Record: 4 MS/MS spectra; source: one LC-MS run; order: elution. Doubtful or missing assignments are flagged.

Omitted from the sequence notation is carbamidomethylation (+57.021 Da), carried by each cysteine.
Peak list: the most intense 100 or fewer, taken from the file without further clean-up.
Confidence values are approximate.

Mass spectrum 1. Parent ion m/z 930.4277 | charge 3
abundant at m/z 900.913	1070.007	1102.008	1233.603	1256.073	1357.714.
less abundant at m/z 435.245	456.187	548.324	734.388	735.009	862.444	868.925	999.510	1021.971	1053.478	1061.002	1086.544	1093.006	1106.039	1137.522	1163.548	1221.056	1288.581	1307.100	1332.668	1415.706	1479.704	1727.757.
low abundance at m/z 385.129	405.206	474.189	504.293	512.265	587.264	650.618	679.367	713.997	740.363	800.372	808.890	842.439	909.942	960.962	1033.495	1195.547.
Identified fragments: {"548.324": "y4", "734.388": "y6 +GE", "862.444": "y7 +Q", "999.510": "y8 +H", "1086.544": "y9 +S", "1233.603": "y10 +F", "1332.668": "y11 +V", "1479.704": "y12 +M[Oxidation]", "740.363": "y12 2+", "808.890": "y13 2+ +H", "909.942": "y14 2+ +W[Oxidation]", "1053.478": "y17 2+ +GET", "1102.008": "y18 2+ +P", "1137.522": "y19 2+ +A", "587.264": "b6", "1415.706": "y12-CH4SO", "800.372": "y13-NH3 2+", "900.913": "y14-H2O 2+", "1070.007": "y18-CH4SO 2+", "1093.006": "y18-H2O 2+"}
Peptide: ITADDAPGETW[Oxidation]HM[Oxidation]VFSHQGEIPYR
Assignment confidence: low, 50%
Close rivals: ITADDAP[Oxidation]GETWHM[Oxidation]VFSHQGEIPYR, very low, 15%
The peaks do not settle the modification site.

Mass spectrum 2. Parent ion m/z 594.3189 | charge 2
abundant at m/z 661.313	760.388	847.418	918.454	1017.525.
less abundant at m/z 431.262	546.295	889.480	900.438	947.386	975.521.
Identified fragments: {"431.262": "y3 +LE[Methyl]R", "546.295": "y4 +D", "661.313": "y5 +D", "760.388": "y6 +V", "847.418": "y7 +S", "918.454": "y8 +A", "1017.525": "y9 +V", "900.438": "y8-H2O"}
Peptide: GLVASVDDLE[Methyl]R
Assignment confidence: moderate, 75%
Close rivals: GLVASVDDLER[Methyl], very low, 10%
The peaks do not settle the modification site.

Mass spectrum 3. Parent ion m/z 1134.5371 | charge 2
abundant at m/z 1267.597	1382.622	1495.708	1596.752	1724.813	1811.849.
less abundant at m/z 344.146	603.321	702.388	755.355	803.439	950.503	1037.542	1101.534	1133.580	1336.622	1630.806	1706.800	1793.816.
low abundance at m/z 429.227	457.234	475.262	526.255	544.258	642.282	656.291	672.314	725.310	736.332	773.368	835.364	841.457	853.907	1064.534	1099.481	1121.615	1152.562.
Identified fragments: {"475.262": "y4", "603.321": "y5 +Q", "702.388": "y6 +V", "803.439": "y7 +T", "950.503": "y8 +F", "1037.542": "y9 +S", "1152.562": "y10 +D", "1267.597": "y11 +S[Formyl]", "1382.622": "y12 +D", "1495.708": "y13 +I", "1596.752": "y14 +T", "1724.813": "y15 +Q", "1811.849": "y16 +S", "344.146": "b3 +VDE", "457.234": "b4 +I", "544.258": "b5 +S", "672.314": "b6 +Q", "773.368": "b7 +T", "1793.816": "b16", "1706.800": "y15-H2O", "853.907": "y15-H2O 2+", "526.255": "b5-H2O", "755.355": "b7-H2O", "1099.481": "b10-NH3"}
Peptide: VDEISQTIDS[Formyl]DSFTVQNSVR
Assignment confidence: high, 90%
Close rivals: nothing close
Order not shown by the fragments: V1-E3, N17-R20

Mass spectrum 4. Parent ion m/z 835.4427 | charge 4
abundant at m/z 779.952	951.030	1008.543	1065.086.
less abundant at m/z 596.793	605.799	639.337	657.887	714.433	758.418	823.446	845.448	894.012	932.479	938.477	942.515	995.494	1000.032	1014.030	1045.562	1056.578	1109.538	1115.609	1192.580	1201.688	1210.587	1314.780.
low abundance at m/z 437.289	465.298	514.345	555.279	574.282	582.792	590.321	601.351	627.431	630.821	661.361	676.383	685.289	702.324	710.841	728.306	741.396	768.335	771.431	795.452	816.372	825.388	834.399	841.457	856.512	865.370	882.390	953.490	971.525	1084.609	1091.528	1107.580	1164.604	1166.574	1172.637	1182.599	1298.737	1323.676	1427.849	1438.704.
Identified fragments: none
Peptide: no confident match

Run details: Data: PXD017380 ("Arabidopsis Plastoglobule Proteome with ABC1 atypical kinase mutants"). Sample from Arabidopsis thaliana. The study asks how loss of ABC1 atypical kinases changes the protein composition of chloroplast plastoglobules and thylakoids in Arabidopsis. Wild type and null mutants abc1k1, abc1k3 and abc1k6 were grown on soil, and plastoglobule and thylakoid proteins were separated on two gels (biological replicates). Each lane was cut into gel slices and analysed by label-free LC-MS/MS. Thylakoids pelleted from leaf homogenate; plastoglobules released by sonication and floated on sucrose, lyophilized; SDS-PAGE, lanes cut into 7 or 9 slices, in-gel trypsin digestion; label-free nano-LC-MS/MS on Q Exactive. Conditions of this sample: strain: Col-0; time: 2.5 weeks growth; medium: soil, 16 hour photoperiod. Protease: trypsin. The spectra were recorded on Q Exactive.